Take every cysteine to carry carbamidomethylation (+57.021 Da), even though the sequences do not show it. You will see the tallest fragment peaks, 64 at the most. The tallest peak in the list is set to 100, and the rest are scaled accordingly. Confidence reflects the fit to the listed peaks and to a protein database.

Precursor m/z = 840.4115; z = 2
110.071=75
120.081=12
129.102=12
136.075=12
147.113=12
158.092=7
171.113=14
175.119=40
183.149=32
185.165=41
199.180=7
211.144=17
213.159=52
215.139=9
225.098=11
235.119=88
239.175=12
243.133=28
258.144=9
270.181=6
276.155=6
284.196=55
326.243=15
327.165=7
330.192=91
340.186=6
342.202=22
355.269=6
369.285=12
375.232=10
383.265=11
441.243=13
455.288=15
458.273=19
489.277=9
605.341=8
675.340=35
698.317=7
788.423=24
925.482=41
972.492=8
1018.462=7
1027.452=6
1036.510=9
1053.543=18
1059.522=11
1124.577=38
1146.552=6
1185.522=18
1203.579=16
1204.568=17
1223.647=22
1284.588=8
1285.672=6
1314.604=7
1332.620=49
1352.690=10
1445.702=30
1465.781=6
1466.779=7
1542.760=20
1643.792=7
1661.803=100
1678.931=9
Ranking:
1. HPLEGSSGFYFPSVR	0.99
Precursor error: -1.1 ppm
Backbone bonds with an ion: 10 of 14
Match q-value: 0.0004
Species: Spodoptera frugiperda
Stretches of unproven order: G8-Y10, P12-V14
Fragment ions:
* 110.071 = immonium H
* 120.081 = immonium F
* 136.075 = immonium Y
* 158.092 = y1-NH3
* 175.119 = y1
* 235.119 = b2
* 330.192 = b3-H2O
* 340.186 = internal-PLE
* 441.243 = y4-NH3
* 458.273 = y4
* 605.341 = y5
* 972.492 = y8
* 1059.522 = y9
* 1146.552 = y10
* 1203.579 = y11
* 1314.604 = y12-H2O
* 1332.620 = y12
* 1445.702 = y13
* 1542.760 = y14

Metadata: The study covers Spodoptera frugiperda and Trichoplusia ni. The sample: strain: Sf21; material: cells; extract: tryptic peptides, high pH reversed-phase prefractionated; method: MaxQuant Andromeda peak list, HCD FTMS. The proteins underwent trypsin digestion. Fragments with a clear isotope pattern were recalculated as singly charged ions.